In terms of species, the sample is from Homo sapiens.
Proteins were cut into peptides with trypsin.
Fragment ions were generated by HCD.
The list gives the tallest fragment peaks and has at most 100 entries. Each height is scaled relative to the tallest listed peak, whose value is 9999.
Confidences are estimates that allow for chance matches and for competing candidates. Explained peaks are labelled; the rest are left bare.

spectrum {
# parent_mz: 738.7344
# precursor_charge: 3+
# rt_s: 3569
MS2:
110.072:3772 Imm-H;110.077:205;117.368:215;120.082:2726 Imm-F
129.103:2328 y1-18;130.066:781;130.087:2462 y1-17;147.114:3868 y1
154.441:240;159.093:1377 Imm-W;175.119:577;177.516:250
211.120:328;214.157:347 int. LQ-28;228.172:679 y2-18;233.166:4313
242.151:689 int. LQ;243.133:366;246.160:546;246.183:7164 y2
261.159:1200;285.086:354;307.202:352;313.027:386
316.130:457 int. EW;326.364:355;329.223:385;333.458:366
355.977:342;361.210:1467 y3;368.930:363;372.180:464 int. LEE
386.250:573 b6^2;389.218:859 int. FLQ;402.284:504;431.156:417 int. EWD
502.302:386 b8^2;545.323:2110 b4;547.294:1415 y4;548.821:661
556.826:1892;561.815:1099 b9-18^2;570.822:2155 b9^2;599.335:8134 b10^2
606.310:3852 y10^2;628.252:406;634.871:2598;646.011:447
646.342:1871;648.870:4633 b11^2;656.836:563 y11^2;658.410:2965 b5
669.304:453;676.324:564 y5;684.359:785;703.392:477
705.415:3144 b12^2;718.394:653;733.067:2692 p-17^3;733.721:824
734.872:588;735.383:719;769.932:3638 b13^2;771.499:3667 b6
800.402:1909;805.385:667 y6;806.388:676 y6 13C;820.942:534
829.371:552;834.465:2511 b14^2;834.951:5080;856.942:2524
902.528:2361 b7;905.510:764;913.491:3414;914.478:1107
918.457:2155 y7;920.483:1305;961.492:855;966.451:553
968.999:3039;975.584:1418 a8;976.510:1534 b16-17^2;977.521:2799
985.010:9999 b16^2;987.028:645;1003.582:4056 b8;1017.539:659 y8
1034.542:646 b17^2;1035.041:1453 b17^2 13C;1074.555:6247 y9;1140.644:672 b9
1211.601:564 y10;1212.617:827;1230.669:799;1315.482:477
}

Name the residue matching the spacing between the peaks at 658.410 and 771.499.
The difference is 113.089, which corresponds to leucine or isoleucine (L/I), residue mass 113.084.

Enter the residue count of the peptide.
Length: 18 residues.

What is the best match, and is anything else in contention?
- RFLQLLMTHGVLEEWDVK (very likely)